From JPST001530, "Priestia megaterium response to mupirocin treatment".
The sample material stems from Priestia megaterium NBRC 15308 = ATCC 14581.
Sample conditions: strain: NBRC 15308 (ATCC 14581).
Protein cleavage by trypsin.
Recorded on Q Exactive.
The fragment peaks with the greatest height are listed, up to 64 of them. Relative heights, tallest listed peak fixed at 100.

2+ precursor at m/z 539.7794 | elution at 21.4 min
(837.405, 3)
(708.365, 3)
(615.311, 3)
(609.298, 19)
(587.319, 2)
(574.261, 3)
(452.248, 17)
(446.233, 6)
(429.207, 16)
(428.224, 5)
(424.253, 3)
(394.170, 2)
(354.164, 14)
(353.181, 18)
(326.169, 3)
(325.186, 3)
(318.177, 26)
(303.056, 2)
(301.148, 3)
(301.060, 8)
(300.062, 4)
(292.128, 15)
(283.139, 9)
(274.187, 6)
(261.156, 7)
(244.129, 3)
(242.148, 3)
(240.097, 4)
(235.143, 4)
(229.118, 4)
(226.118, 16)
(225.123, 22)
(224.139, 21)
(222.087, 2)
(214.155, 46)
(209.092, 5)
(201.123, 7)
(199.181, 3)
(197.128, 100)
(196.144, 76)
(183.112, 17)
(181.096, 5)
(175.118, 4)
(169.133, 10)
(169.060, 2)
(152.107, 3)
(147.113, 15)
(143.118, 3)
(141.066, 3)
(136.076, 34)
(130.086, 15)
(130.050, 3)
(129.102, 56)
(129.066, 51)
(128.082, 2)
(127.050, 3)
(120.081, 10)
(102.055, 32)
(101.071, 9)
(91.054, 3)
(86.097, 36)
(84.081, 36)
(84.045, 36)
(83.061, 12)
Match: QIEVYQGNK
ID confidence: 99%
Calculated monoisotopic mass: 1077.5455 Da | Precursor error: -1.1 ppm | Share of listed intensity explained: 55% | Cleavages seen: 7 of 8
Peak labels: 147.113 (y1); 261.156 (y2); 318.177 (y3); 446.233 (y4); 609.298 (y5); 708.365 (y6); 837.405 (y7); 242.148 (b2); 129.102 (y1-H2O); 130.086 (y1-NH3); 244.129 (y2-NH3); 301.148 (y3-NH3); 428.224 (y4-H2O); 429.207 (y4-NH3); 224.139 (b2-H2O); 225.123 (b2-NH3); 353.181 (b3-H2O); 354.164 (b3-NH3); 452.248 (b4-H2O); 615.311 (b5-H2O); 101.071 (a1); 214.155 (a2); 84.045 (imm(E-H2O)); 84.081 (imm(K-NH3)); 86.097 (imm(L/I)); 102.055 (imm(E)); 136.076 (imm(Y))